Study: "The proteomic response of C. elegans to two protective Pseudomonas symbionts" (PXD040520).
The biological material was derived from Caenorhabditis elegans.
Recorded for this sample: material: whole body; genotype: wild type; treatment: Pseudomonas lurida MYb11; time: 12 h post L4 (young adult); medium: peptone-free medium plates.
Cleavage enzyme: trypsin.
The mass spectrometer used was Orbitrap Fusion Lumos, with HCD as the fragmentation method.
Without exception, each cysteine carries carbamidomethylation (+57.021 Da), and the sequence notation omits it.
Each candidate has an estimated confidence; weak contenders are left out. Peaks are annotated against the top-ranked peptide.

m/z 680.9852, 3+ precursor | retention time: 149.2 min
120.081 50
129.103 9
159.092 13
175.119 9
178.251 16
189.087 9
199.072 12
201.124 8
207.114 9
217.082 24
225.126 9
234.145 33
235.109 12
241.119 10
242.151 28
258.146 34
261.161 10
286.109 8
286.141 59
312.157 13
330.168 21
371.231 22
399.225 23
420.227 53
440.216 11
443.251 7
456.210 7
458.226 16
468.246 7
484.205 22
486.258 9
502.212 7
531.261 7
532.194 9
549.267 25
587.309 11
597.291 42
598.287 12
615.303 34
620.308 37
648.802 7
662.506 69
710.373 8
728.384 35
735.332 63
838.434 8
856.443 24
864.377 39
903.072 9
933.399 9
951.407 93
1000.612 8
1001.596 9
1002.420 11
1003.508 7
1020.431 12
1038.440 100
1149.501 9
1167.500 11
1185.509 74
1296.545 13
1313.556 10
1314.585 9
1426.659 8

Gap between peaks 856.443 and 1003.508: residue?
With a residue mass of 147.068, phenylalanine (F) matches the gap of 147.065.

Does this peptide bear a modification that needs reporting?
Yes, it is modified: deamidation on N1.

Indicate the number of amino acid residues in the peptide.
It contains 18 residues.

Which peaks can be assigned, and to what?
234.145 y2 +SK | 420.227 y3 +W | 549.267 y4 +E | 620.308 y5 +A | 735.332 y6 +D | 864.377 y7 +E | 951.407 y8 +S | 1038.440 y9 +S | 1185.509 y10 +F | 1313.556 y11 +Q | 1426.659 y12 +I | 286.141 b3 +N[Deamidated]GL | 399.225 b4 +I | 486.258 b5 +S | 615.303 b6 +E | 728.384 b7 +I | 856.443 b8 +Q | 1003.508 b9 +F | 129.103 y1-H2O | 531.261 y4-H2O | 933.399 y8-H2O | 1020.431 y9-H2O | 1167.500 y10-H2O | 1296.545 y11-NH3 | 468.246 b5-H2O | 597.291 b6-H2O | 710.373 b7-H2O | 838.434 b8-H2O | 258.146 a3 | 371.231 a4 | 587.309 a6 | 189.087 internal SE-CO | 199.072 internal SE-H2O | 201.124 internal IS | 207.114 internal FS-CO | 217.082 internal SE | 235.109 internal FS | 242.151 internal IQ | 312.157 internal ISE-H2O | 330.168 internal ISE | 443.251 internal LISE | 458.226 internal SEIQ | 120.081 immonium F | 159.092 immonium W

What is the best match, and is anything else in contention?
N[Deamidated]GLISEIQFSSEDAEWSK [firm, 98%]

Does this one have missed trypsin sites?
No, none.